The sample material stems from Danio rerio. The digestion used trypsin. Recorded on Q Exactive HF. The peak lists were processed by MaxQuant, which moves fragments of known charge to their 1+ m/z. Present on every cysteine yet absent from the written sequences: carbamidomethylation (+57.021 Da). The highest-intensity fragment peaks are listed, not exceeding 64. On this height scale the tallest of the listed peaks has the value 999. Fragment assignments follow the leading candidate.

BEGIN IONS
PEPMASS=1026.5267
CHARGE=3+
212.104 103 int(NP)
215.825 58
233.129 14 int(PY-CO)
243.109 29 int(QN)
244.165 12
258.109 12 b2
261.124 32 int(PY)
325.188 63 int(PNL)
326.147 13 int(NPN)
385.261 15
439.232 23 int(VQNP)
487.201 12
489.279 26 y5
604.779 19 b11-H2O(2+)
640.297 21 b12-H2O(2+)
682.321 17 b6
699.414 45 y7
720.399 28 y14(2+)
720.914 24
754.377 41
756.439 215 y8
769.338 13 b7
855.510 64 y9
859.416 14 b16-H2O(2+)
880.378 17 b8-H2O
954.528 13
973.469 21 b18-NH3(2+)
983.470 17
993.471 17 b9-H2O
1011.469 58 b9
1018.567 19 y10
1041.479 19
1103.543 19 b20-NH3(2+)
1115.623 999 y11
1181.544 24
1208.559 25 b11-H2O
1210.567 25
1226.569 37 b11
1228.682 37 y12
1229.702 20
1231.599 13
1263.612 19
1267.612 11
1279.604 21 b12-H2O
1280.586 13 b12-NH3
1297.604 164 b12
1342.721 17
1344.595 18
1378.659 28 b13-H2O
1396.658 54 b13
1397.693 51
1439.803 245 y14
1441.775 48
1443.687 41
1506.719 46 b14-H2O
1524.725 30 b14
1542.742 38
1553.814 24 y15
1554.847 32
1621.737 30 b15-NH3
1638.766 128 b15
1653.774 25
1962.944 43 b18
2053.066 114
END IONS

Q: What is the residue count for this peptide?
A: 29 amino acid residues.

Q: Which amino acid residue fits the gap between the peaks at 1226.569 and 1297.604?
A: Peak-to-peak difference 71.035; matches alanine (A), residue mass 71.037.

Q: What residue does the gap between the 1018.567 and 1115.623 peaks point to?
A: The observed gap, 97.056, agrees with the residue mass of proline (P), 97.053.

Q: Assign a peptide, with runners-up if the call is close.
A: EQSSIHSEISQAVQNPNLPYVGPISGGLR (99%)

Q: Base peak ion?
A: m/z 1115.623, ion y11, the last 11 residues (PYVGPISGGLR), charge 1+.